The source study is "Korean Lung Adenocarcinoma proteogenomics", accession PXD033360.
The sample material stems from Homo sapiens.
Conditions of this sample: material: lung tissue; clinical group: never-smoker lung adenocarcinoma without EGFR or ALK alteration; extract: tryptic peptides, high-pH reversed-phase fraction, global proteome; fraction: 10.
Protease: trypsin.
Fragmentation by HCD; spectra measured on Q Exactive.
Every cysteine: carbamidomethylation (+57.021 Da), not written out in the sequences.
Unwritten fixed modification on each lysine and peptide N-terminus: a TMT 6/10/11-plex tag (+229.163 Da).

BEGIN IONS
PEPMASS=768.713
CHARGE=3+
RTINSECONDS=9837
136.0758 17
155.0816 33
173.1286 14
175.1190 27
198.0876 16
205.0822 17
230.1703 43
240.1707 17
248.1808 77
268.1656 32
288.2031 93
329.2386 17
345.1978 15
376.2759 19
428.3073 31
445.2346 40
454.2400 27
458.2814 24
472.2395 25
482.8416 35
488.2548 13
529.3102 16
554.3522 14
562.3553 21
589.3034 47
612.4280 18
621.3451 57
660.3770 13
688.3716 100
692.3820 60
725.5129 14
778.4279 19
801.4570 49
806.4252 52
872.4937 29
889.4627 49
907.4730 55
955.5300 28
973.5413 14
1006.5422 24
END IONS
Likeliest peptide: DLYANTVLSGGTTM[+15.9949]YPGIAD, 80%; DLYANTVLSGGTTMYP[+15.9949]GIAD, 10%
Measured neutral mass: 2303.117 Da
Peak assignments (best match): 136.0758 -> immonium Y, 205.0822 -> y2, 230.1703 -> cleaved tag, 268.1656 -> PGI internal, 345.1978 -> b1, 458.2814 -> b2, 472.2395 -> y5, 621.3451 -> b3, 692.3820 -> b4, 778.4279 -> a5, 806.4252 -> b5, 889.4627 -> b6-H2O, 907.4730 -> b6, 1006.5422 -> b7